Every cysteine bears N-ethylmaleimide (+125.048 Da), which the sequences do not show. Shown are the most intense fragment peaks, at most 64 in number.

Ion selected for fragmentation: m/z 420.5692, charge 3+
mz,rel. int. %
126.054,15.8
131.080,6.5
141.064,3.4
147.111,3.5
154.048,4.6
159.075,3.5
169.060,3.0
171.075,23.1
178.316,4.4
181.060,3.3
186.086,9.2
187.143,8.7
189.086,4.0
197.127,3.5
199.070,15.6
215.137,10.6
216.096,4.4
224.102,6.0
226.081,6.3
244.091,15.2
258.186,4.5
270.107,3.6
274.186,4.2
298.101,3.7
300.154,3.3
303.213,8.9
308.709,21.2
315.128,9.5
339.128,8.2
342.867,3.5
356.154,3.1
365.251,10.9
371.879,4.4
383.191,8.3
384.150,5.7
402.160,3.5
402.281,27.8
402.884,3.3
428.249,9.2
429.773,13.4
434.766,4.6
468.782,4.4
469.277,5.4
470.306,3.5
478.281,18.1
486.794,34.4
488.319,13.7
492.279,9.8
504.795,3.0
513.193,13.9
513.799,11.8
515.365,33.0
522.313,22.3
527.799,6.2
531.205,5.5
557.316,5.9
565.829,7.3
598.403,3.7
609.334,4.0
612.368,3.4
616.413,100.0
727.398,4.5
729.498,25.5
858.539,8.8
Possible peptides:
#1 ESANEITIVRK (99%)
PTMs: none
Theoretical neutral mass: 1258.6881 Da
Error: -1.9 ppm
Explained intensity: 74%
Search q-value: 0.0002
Neutral mass: 1258.686 Da
Residues whose order the peaks leave open: none
Peak identities:
mz,ion
616.413,y5
486.794,y8^2
515.365,y4
402.281,y3
729.498,y6
522.313,y9^2
308.709,y5^2
478.281,y8-NH3^2
199.070,b2-H2O
244.091,internal NE
513.193,b5-H2O
429.773,y7^2
513.799,y9-NH3^2
365.251,y6^2
215.137,internal IT
315.128,internal ANE
186.086,internal AN
303.213,y2
858.539,y7
187.143,internal IT-CO
565.829,y10^2
131.080,internal SA-CO
226.081,internal NE-H2O
557.316,y10-NH3^2
384.150,b4-H2O
531.205,b5
258.186,y4^2
216.096,internal NE-CO
189.086,a2
598.403,y5-H2O
270.107,b3-H2O
470.306,internal TIVR
197.127,internal IT-H2O
147.111,y1
159.075,internal SA
402.160,b4
141.064,internal SA-H2O

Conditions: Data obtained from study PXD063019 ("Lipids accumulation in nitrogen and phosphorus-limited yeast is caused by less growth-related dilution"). The study's record names Yarrowia lipolytica and Rhodotorula toruloides. Conditions of this sample: strain: IFO0880; material: cells; method: label-free data-dependent acquisition, Orbitrap Fusion Lumos. The protein sample was treated with trypsin for digestion. MS/MS fragmentation: HCD.